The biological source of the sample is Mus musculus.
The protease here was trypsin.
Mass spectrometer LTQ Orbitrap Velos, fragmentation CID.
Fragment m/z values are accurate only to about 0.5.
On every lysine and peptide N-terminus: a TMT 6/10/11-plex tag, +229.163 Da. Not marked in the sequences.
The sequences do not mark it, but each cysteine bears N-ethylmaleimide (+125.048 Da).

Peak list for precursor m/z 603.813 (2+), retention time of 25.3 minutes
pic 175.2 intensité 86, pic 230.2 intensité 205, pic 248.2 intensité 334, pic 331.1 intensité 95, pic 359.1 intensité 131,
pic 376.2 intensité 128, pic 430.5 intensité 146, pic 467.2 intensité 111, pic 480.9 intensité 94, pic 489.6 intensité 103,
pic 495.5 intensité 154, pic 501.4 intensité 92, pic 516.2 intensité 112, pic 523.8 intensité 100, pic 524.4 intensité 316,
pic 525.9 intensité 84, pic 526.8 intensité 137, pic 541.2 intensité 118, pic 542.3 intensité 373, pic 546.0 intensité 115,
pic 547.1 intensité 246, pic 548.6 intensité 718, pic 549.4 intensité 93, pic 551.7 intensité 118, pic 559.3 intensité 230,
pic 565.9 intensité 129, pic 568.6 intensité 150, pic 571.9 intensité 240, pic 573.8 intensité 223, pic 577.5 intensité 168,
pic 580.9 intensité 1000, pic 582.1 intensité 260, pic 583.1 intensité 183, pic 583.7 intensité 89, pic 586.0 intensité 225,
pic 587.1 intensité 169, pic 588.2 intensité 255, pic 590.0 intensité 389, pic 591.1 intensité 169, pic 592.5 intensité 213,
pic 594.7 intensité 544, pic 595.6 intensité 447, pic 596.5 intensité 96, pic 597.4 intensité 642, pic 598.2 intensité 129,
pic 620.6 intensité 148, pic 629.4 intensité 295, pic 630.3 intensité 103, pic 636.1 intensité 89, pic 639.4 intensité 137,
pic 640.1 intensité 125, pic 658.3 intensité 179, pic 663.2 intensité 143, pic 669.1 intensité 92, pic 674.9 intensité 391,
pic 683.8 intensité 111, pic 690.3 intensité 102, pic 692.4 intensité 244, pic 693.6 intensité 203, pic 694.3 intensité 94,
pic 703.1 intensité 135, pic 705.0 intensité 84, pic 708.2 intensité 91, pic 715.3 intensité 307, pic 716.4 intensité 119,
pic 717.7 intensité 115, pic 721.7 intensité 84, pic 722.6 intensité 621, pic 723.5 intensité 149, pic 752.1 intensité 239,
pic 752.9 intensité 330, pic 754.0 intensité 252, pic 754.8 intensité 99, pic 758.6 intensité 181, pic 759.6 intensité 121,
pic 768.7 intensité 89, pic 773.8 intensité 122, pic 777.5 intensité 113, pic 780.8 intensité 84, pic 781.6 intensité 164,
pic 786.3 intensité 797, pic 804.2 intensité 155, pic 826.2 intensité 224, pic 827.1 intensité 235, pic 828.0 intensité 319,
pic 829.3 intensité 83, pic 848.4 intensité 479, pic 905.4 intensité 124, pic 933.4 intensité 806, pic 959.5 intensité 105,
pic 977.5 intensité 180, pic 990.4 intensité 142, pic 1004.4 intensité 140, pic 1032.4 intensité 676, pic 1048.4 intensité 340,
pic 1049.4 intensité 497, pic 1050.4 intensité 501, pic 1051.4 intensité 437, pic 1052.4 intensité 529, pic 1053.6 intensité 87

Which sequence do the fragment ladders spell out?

The precursor ion at m/z 603.813 carries charge 2+, so its neutral mass is 1205.611 Da.

Reading from the C-terminal end, the y series starts at water plus a proton (19.018):
y1 175.2: +156.2 = R
y(n) 549.4: +374.2 = a gap, not read here
y(n) 777.5: +228.1 = C(+125.05)
y(n) 848.4: +70.9 = A
Difference between MH+ and the last y ion: 358.2 = E with the terminal +229.16

Beginning at a proton (1.007), read the b ions from the N-terminus:
b1 359.1: +358.1 = E with the terminal +229.16
b3 658.3: +299.2 = a gap that could be A + C(+125.05), or L/I + W
b4 786.3: +128.0 = Q
b5 933.4: +147.1 = F
b6 1032.4: +99.0 = V
Subtract the last b ion from the whole peptide (MH+, less water): 156.2 = R

Match = EACQFVR, mass (calc.) = 1205.607 Da.

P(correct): 0.95
Peaks accounted for: 175.2 [y1], 549.4 [y4], 777.5 [y5], 848.4 [y6], 359.1 [b1], 658.3 [b3], 786.3 [b4], 933.4 [b5], 1032.4 [b6], 331.1 [a1], 594.7 [p-H2O^2+]